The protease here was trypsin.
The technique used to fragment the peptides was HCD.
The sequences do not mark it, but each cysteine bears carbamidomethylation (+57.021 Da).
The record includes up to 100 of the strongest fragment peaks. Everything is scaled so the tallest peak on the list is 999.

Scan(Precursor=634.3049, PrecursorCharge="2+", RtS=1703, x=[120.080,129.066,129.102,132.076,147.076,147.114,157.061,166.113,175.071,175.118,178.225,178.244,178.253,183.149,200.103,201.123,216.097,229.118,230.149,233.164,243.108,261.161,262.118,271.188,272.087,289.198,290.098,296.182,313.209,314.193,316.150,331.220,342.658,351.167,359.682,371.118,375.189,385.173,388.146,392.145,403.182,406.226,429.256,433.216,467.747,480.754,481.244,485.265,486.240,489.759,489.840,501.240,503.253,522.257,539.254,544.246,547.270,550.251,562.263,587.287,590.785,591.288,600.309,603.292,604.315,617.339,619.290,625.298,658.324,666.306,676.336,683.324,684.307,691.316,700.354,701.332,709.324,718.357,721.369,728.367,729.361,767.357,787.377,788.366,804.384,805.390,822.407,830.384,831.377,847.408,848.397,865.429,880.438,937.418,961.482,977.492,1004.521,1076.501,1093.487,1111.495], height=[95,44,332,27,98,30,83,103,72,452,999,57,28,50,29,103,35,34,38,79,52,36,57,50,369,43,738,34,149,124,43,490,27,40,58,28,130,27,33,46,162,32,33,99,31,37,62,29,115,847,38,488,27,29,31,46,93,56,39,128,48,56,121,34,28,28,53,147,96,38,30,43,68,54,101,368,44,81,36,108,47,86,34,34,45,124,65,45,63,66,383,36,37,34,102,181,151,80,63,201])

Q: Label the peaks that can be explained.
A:
175.118 y1+
331.220 y2+
604.315 y5+
718.357 y6+
359.682 y6++
865.429 y7+
433.216 y7++
489.759 y8++
547.270 y9++
590.785 y10++
175.071 b2+
290.098 b3+
403.182 b4+
550.251 b5+
1093.487 b10+
313.209 y2-H2O+
314.193 y2-NH3+
486.240 y4-NH3+
587.287 y5-NH3+
701.332 y6-NH3+
351.167 y6-NH3++
847.408 y7-H2O+
848.397 y7-NH3+
961.482 y8-NH3+
480.754 y8-H2O++
481.244 y8-NH3++
1076.501 y9-NH3+
157.061 b2-H2O+
272.087 b3-H2O+
385.173 b4-H2O+
147.076 a2+
375.189 a4+
522.257 a5+
625.298 prec-H2O++
201.123 int DL-CO
216.097 int NT
229.118 int DL
233.164 int LF-CO
261.161 int LF
262.118 int FN
316.150 int SDL
388.146 int NTGD
120.080 imm. F
591.288 y10++ M+1

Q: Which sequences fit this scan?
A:
  SSDLFNTGDRR - 99%
Probably mixed in: RAASDVQQNQVTTKPSVSVESTAK (4+), giving y1+ 147.114, y4+ 406.226, b5+ 501.240, b6+ 600.309, y7+ 721.369, b7+ 728.367, y10+ 1004.521